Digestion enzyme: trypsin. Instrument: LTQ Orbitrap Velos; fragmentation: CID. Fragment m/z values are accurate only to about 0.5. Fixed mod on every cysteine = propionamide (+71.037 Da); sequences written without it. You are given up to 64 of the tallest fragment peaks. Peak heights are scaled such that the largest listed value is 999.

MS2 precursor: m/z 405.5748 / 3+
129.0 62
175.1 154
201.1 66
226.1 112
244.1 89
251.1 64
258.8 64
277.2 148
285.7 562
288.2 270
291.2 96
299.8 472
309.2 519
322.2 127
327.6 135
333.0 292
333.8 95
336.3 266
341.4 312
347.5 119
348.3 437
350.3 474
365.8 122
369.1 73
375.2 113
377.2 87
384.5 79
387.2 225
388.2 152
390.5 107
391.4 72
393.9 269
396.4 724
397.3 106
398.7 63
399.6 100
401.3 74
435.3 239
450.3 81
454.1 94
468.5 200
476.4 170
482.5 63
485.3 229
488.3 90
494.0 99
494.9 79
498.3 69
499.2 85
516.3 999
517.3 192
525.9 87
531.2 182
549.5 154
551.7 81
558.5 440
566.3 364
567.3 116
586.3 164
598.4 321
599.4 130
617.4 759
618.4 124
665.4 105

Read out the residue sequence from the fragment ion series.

Precursor m/z 405.5748, charge 3+, neutral mass 1213.703 Da.

y ladder (C-terminus first), start = water + proton (19.018):
y1 175.1: +156.1 = R
y2 288.2: +113.1 = L/I
y3 401.3: +113.1 = L/I
y4 516.3: +115.0 = D
y5 617.4: +101.1 = T
Going from the last y ion to the whole peptide (MH+): 597.3 = an unread stretch

b ions, from the N-terminus, starting at a proton (1.007):
b ion 485.3: +484.3 = an unread stretch
b ion 598.4: +113.1 = L/I

The steps fix {484.3}LTDLLR, where a mass stands for residues that they leave open. Any L could be I.

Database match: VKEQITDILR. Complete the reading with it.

484.3 = VKEQ (calculated 484.265)
Whole peptide: calculated 1213.703 Da, measured 1213.703.

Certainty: secure
Identified fragments:
175.1 → y1
201.1 → y3 2+
258.8 → y4 2+
288.2 → y2
299.8 → b5 2+
309.2 → y5 2+
341.4 → b6-H2O 2+
350.3 → b6 2+
365.8 → y6 2+
401.3 → y3
485.3 → b4
498.3 → y4-H2O
516.3 → y4
517.3 → y4 isotope
558.5 → y9 2+
598.4 → b5
599.4 → b5 isotope
617.4 → y5
618.4 → y5 isotope